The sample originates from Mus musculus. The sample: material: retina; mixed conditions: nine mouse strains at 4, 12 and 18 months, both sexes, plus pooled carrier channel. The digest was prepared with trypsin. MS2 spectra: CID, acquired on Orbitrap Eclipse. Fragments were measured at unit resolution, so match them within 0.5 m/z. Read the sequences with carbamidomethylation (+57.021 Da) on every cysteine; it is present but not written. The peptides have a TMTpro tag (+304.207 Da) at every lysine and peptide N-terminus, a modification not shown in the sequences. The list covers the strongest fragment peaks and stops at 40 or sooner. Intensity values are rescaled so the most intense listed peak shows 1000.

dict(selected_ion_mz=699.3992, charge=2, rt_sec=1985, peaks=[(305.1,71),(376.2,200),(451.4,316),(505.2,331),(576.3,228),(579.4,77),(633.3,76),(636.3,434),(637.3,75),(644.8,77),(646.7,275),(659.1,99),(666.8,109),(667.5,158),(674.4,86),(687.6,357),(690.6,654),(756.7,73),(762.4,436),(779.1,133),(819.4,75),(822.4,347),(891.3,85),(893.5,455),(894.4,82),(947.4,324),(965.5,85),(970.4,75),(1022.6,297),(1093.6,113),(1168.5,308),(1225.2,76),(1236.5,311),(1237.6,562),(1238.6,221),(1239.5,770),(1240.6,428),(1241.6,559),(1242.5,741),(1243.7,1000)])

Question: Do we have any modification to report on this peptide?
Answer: Modifications to report: none.

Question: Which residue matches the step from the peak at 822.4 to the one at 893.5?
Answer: The peaks are 71.1 apart, matching alanine (A) with residue mass 71.0.

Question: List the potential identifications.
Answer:
1) AEAGEGQK - near certain, 99%

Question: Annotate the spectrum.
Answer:
b1 376.2
y1 451.4
b2 505.2
b3 576.3
y2 579.4
b4 633.3
y3 636.3
y3 iso1 637.3
precursor-H2O 2+ 690.6
b5 762.4
b6 819.4
y5 822.4
y6 893.5
y6 iso1 894.4
b7 947.4
y7 1022.6

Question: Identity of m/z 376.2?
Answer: The annotation at m/z 376.2 is b1, which stands for the first residue (A), charge 1+.

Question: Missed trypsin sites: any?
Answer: None.

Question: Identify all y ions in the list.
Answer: y1, y2, y3, y5, y6 and y7.

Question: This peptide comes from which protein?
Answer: Pyridoxal kinase (Pdxk, Q8K183), residues 276 to 283.